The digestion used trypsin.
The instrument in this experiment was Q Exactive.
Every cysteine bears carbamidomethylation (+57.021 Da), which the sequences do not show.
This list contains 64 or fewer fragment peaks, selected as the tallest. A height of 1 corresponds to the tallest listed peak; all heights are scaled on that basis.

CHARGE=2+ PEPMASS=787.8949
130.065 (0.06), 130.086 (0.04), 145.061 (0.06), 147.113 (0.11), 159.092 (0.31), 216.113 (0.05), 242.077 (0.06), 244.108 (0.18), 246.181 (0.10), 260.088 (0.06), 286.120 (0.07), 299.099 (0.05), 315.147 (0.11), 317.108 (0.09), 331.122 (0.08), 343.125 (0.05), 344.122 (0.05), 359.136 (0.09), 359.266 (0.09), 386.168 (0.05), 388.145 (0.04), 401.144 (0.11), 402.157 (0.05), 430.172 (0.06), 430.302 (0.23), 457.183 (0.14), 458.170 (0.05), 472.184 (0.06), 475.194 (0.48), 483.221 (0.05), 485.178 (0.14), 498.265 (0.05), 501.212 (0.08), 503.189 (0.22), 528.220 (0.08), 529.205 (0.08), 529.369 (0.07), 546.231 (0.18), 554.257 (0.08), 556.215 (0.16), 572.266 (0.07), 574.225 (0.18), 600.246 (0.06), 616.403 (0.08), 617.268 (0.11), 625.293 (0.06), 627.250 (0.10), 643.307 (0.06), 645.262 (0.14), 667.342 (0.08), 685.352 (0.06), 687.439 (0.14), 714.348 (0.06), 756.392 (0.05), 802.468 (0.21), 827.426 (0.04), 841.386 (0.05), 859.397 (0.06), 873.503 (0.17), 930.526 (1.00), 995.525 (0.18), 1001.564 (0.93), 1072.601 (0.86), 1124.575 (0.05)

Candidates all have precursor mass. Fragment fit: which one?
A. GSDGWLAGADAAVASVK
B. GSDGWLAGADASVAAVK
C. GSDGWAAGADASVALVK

C fits best.

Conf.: confident
Peak assignments:
y_1-NH3: 130.086
b_2: 145.061
y_1: 147.113
imm(W): 159.092
int GW-CO: 216.113
b_3-H2O: 242.077
int GW: 244.108
y_2: 246.181
b_3: 260.088
b_4-H2O: 299.099
int GWA: 315.147
b_4: 317.108
int DGW: 359.136
y_3: 359.266
int DGWA: 430.172
y_4: 430.302
a_5: 475.194
b_5-H2O: 485.178
b_5: 503.189
y_5: 529.369
a_6: 546.231
b_6-H2O: 556.215
b_6: 574.225
y_6: 616.403
a_7: 617.268
b_7-H2O: 627.250
b_7: 645.262
y_7: 687.439
y_8: 802.468
y_9: 873.503
y_10: 930.526
y_11: 1001.564
y_12: 1072.601